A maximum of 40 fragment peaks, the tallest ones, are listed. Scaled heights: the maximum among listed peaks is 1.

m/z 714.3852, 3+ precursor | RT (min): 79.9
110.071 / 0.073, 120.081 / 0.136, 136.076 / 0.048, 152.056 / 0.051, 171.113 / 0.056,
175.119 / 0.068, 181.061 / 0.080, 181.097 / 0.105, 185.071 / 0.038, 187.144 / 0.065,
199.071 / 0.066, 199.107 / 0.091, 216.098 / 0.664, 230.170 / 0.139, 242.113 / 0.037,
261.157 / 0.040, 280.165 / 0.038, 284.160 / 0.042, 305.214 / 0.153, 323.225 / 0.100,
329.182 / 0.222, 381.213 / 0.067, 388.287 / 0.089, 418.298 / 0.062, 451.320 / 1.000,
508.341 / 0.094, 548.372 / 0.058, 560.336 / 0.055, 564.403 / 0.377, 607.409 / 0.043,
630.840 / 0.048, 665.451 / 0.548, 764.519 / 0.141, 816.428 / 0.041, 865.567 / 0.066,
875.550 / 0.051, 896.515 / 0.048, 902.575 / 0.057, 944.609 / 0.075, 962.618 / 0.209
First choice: SQIFSTASDNQPTVTIK(+304.21) (prob. 99%)
Formula: C87[13C]7H154N22[15N]2O32 | Precursor error: +0.1 ppm | Species: Mus musculus | Precursor neutral mass: 2140.134 Da | Stretches of unproven order: S1-Q2, F4-Q11
Matched peaks:
120.08 → immonium F
171.11 → int PT-CO
181.10 → int PT-H2O
199.07 → b2-NH3
199.11 → int PT
216.10 → b2
305.21 → intact tag
329.18 → b3
451.32 → y1
564.40 → y2
665.45 → y3
764.52 → y4
865.57 → y5
944.61 → y6-H2O
962.62 → y6

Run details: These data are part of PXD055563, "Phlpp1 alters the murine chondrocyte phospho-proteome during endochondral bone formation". Origin (species): Mus musculus. Sample details: material: chondrocytes; extract: phosphopeptide enriched (Fe-NTA); fraction: 11. Protein digestion was performed with trypsin. Source instrument: Orbitrap Fusion Lumos.